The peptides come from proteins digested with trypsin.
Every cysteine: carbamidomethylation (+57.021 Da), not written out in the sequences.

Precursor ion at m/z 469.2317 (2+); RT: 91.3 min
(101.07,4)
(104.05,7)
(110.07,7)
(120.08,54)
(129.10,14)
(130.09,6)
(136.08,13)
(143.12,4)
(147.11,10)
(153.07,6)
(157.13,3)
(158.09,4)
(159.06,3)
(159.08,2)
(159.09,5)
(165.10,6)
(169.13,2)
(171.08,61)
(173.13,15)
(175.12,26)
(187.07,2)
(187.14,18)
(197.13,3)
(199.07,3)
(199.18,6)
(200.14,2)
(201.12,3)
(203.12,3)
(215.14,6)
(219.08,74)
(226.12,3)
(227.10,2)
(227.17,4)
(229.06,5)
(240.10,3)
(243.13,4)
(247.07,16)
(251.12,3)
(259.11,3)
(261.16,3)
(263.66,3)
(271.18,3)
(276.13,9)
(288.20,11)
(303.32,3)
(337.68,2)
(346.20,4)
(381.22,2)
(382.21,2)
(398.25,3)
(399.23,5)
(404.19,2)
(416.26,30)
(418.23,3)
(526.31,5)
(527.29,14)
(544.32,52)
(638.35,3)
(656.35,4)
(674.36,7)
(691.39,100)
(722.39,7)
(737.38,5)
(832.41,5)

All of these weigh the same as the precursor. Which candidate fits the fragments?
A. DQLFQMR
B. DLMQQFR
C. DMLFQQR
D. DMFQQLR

Candidate D.

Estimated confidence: 0.99
Matched peaks: 101.07 (imm(Q)), 104.05 (imm(M)), 120.08 (imm(F)), 158.09 (y1-17), 175.12 (y1), 219.08 (a2), 229.06 (b2-18), 247.07 (b2), 271.18 (y2-17), 276.13 (internal FQ), 288.20 (y2), 337.68 (y5-17^2+), 346.20 (y5^2+), 398.25 (y3-18), 399.23 (y3-17), 404.19 (internal FQQ), 416.26 (y3), 526.31 (y4-18), 527.29 (y4-17), 544.32 (y4), 674.36 (y5-17), 691.39 (y5)